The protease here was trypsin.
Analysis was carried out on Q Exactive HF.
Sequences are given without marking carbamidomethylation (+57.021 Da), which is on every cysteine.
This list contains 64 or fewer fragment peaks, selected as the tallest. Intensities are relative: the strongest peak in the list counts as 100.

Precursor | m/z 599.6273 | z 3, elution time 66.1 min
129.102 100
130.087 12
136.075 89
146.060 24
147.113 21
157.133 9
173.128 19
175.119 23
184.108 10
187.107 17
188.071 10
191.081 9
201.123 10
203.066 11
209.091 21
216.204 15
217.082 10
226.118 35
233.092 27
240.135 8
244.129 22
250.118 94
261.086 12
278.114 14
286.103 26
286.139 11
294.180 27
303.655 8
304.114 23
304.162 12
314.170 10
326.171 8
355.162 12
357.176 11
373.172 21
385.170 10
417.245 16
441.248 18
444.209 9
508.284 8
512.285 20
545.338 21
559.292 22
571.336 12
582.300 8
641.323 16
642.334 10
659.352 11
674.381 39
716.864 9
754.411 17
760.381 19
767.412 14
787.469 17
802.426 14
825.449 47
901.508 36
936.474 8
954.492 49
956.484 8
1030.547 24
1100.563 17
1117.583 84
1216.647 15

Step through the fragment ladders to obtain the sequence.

Precursor m/z 599.6273, charge 3+, neutral mass 1795.860 Da.

y series | from C-terminus | start H2O + H+ (19.018):
y1 175.119: +156.101 = R
y2 304.162: +129.043 = E
y3 417.245: +113.083 = L/I
y4 545.338: +128.093 = K
y5 674.381: +129.043 = E
y6 787.469: +113.088 = L/I
y7 901.508: +114.039 = N
y8 1030.547: +129.039 = E
y9 1117.583: +87.036 = S
y10 1216.647: +99.064 = V
Last y -> MH+ (whole peptide): 580.22 = an unresolved gap

These steps get as far as <gap 580.22>VSENLEKLER, leaving the gaps open. L = Leu or Ile.

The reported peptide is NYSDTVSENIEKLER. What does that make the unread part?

580.22 Da is NYSDT, whose residues add up to 580.213.
Total: 1795.859 Da calculated, 1795.860 Da from the precursor.

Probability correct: 99%
Fragment matches:
m/z 136.08: Y immonium
m/z 173.13: int(TV-CO)
m/z 175.12: y1
m/z 187.11: int(VS)
m/z 201.12: int(TV)
m/z 203.07: int(SD)
m/z 217.08: int(DT)
m/z 250.12: a2
m/z 261.09: b2-NH3
m/z 278.11: b2
m/z 286.10: int(SDT-H2O)
m/z 304.11: int(SDT)
m/z 304.16: y2
m/z 357.18: int(ENI)
m/z 417.25: y3
m/z 444.21: int(SENI)
m/z 545.34: y4
m/z 559.29: y9^2+
m/z 659.35: y11^2+
m/z 674.38: y5
m/z 716.86: y12^2+
m/z 760.38: y13^2+
m/z 787.47: y6
m/z 901.51: y7
m/z 1030.55: y8
m/z 1100.56: y9-NH3
m/z 1117.58: y9
m/z 1216.65: y10